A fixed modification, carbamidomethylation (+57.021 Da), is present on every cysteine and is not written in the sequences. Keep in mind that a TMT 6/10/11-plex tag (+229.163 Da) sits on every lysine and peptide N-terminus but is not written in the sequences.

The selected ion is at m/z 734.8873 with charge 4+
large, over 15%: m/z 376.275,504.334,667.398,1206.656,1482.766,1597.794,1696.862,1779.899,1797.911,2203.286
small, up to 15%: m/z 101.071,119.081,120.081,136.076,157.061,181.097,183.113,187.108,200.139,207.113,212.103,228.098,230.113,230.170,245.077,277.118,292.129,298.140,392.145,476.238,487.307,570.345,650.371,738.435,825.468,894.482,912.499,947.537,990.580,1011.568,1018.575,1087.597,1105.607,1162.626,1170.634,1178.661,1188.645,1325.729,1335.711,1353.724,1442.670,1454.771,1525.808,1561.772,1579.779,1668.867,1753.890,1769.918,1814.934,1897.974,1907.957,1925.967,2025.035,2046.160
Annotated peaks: 101.071 [imm(Q)], 120.081 [imm(F)], 136.076 [imm(Y)], 187.108 [VS internal], 212.103 [TQ-18 internal], 230.113 [TQ internal], 230.170 [tag ion], 245.077 [ED internal], 277.118 [FE internal], 292.129 [YQ internal], 376.275 [y1], 392.145 [FED internal], 476.238 [b2], 487.307 [y2-17], 504.334 [y2], 650.371 [y3-17], 667.398 [y3], 738.435 [y4], 825.468 [y5], 894.482 [y6-18], 912.499 [y6], 947.537 [b4], 990.580 [a5], 1011.568 [y7], 1018.575 [b5], 1087.597 [b6-18], 1105.607 [b6], 1178.661 [a7], 1188.645 [b7-18], 1206.656 [b7], 1325.729 [a8], 1335.711 [b8-18], 1353.724 [b8], 1454.771 [y11], 1482.766 [b9], 1579.779 [b10-18], 1597.794 [b10], 1668.867 [a11], 1696.862 [b11], 1769.918 [a12], 1779.899 [b12-18], 1797.911 [b12], 1897.974 [a13], 1907.957 [b13-18], 1925.967 [b13], 2025.035 [b14]
Best candidate: MDKNASTFEDVTQVSSAYQK
Assignment confidence: almost certain
Close rivals: none close
Calculated mass: 2935.5206 Da
Precursor mass error: -0.2 ppm
Explained intensity: 89%
Bonds covered: 17 of 19
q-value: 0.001
Protein: Src substrate cortactin (CTTN, Q14247)
Position in protein: 317-336
Neutral mass: 2935.520 Da
Order taken from the database: M1-D2, K3-N4

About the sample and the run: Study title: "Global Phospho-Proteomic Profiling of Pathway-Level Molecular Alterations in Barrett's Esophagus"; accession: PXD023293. This one is from Homo sapiens. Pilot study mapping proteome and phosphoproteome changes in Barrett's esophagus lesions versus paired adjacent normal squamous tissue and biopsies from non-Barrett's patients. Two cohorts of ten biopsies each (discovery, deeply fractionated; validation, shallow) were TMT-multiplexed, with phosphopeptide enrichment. Sample details: material: esophageal biopsy; multiplexed: Barrett's esophagus, paired adjacent normal and non-Barrett's control biopsies. Proteins were digested with trypsin. The instrument used was Q Exactive HF-X. These are deconvoluted peaks, so an ion of higher charge, the precursor included, can appear at its 1+ m/z.